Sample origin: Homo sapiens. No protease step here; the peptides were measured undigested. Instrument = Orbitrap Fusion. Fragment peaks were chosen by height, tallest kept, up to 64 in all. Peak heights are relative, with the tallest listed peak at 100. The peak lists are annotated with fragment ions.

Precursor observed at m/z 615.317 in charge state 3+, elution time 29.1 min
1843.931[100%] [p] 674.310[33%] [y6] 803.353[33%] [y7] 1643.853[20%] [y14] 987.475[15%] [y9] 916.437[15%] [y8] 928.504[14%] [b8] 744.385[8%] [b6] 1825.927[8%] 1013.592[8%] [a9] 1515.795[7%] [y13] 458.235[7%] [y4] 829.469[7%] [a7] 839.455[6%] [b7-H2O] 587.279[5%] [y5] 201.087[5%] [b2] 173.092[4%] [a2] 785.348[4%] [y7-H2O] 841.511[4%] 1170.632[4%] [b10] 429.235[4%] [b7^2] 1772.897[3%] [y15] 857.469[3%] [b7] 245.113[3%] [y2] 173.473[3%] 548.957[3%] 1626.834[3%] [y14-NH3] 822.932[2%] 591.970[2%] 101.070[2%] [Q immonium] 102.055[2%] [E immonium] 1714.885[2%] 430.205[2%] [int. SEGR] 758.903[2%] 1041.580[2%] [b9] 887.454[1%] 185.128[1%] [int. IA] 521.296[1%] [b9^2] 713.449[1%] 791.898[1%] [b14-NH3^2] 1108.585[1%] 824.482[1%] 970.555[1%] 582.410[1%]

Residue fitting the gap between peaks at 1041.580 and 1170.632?
A gap of 129.052 fits glutamate (E), residue mass 129.043.

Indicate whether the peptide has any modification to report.
No, nothing to report.

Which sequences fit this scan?
1) AEQMRKIALESEGRPE (firm, 99%)

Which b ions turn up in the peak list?
b2, b6, b7, b8, b9 and b10.

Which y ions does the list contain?
y2, y4, y5, y6, y7, y8, y9, y13, y14 and y15.

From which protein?
Sequestosome-1 (SQSTM1, Q13501), residues 308 to 323.

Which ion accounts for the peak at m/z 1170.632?
m/z 1170.632 corresponds to b10, i.e. the first 10 residues (AEQMRKIALE), charge 1+.